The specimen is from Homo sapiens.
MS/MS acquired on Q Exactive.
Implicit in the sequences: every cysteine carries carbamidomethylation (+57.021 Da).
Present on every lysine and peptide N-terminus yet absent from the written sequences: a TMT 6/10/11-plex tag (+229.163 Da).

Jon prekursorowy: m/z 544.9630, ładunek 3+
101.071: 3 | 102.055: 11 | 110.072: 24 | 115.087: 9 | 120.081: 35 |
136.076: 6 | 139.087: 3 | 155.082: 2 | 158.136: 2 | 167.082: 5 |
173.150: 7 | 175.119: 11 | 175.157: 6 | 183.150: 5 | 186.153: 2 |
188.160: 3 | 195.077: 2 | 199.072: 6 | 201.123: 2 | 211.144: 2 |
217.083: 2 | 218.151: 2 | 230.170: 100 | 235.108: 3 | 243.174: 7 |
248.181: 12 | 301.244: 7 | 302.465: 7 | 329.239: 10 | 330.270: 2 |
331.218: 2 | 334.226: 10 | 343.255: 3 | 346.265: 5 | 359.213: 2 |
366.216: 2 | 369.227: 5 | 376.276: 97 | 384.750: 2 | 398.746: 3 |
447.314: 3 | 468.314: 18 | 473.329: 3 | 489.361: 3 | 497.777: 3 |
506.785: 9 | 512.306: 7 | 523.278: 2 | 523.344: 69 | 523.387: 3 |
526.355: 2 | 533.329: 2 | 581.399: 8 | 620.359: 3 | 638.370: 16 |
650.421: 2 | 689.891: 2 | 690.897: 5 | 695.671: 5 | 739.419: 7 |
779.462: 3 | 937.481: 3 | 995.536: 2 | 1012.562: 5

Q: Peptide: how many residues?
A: The peptide has 9 residues.

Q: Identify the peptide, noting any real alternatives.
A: VRLS[Phospho]ETDFK, almost certain, 99%

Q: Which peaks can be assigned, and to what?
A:
102.055	imm. E
120.081	imm. F
199.072	internal-TD-H2O
217.083	internal-TD
230.170	tag ion
243.174	b2++
301.244	a1
329.239	b1
334.226	b4-H3PO4++
376.276	y1
398.746	b5-H3PO4++
468.314	b2-NH3
506.785	b7-H3PO4++
512.306	prec-H3PO4+++
523.344	y2
581.399	b3-NH3
620.359	y3-H2O
638.370	y3
739.419	y4
937.481	y6-H3PO4
1012.562	b7-H3PO4

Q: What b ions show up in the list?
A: b1 and b2.

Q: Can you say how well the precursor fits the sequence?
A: The calculated m/z is 544.9636, so the error is -1.1 ppm.